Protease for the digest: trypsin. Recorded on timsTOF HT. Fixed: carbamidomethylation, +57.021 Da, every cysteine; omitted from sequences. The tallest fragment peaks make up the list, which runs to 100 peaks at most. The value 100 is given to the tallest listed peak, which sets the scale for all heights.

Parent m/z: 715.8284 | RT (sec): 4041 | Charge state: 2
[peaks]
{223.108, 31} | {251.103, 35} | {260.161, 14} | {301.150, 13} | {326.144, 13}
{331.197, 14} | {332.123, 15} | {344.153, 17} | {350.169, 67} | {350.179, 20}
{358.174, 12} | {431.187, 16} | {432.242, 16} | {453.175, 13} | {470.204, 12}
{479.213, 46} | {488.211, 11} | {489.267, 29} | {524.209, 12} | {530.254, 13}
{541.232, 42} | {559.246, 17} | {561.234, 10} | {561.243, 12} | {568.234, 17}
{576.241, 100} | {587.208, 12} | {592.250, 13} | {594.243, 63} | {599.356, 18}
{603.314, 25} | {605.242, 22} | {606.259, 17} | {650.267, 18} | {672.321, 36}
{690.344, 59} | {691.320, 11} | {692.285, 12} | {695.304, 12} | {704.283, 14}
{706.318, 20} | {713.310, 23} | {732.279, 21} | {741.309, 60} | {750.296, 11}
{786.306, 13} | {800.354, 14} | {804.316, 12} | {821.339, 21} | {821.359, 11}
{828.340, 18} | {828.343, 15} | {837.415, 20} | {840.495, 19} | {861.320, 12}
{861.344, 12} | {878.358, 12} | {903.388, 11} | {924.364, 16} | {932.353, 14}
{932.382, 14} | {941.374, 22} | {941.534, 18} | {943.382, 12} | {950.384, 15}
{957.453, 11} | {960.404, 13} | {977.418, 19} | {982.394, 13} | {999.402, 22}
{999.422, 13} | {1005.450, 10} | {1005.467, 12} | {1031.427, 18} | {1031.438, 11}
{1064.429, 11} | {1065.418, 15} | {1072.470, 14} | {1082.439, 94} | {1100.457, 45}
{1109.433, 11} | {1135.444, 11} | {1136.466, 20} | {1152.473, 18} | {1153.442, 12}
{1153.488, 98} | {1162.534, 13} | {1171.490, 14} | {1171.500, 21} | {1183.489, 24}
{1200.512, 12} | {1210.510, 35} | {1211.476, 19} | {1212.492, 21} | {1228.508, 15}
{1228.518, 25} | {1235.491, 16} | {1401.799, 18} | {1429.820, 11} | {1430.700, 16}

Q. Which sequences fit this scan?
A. SYVEDFSNGTAGAL
Conf.: very high, 99%
Also possible: none close

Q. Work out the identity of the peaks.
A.
* 223.108 = a2
* 251.103 = b2
* 260.161 = y3
* 301.150 = int TAGA
* 331.197 = y4
* 350.169 = b3
* 432.242 = y5
* 479.213 = b4
* 489.267 = y6
* 576.241 = b5-H2O
* 594.243 = b5
* 603.314 = y7
* 672.321 = y8-H2O
* 690.344 = y8
* 713.310 = a6
* 741.309 = b6
* 828.340 = b7
* 837.415 = y9
* 924.364 = b8-H2O
* 982.394 = b9-NH3
* 999.402 = b9
* 1082.439 = b10-H2O
* 1100.457 = b10
* 1153.488 = b11-H2O
* 1162.534 = y12-H2O
* 1171.490 = b11
* 1200.512 = a12
* 1210.510 = b12-H2O
* 1211.476 = b12-NH3
* 1228.508 = b12

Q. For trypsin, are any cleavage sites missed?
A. No missed sites.

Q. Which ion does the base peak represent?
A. m/z 576.241 is b5-H2O: the first 5 residues (SYVED), charge 1+ after loss of water.

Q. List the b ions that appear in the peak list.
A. b2, b3, b4, b5, b6, b7, b9, b10, b11 and b12.

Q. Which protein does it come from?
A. Capsid and scaffold protein (A0A6M4B771, Pseudomonas phage), residues 356 to 369.